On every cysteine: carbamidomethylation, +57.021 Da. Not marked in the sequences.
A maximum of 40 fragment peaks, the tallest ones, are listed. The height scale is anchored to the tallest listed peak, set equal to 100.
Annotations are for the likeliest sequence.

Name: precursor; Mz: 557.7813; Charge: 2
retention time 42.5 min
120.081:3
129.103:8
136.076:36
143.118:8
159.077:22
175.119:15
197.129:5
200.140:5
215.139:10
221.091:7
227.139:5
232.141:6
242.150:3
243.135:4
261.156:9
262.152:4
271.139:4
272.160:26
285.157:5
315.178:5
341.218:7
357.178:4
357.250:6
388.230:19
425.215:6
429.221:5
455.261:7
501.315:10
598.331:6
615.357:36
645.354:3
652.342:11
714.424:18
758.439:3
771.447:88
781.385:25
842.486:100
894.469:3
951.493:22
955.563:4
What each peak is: y1 (175.119); y2 (262.152); y3 (425.215); y5 (652.342); y6 (781.385); y7 (894.469); y8 (951.493); b2 (221.091); internal-IEN (357.178); Y immonium (136.076)
Call: YGIENLYSR - 99%
Mods: none
Elemental formula: C50H75N13O16
Calculated mass: 1113.5455 Da
Matched intensity: 23%
Protein: DHH super (TPE_0165, S6A2I0)
Observed mass: 1113.548 Da
Order taken from the database: N5-L6
Another precursor seems to contribute: TGLAGVNLGVGR (2+), giving b2 (159.077); y2 (232.141); b3 (272.160); y4 (388.230); y5 (501.315); y6 (615.357); y7 (714.424); y8 (771.447); y9 (842.486); y10 (955.563)

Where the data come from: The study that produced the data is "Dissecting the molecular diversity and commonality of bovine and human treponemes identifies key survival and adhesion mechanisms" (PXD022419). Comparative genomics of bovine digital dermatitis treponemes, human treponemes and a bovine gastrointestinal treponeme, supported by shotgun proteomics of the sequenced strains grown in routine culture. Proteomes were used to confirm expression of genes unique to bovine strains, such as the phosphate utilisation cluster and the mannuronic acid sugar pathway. Digestion enzyme: trypsin. Instrument of acquisition: Q Exactive.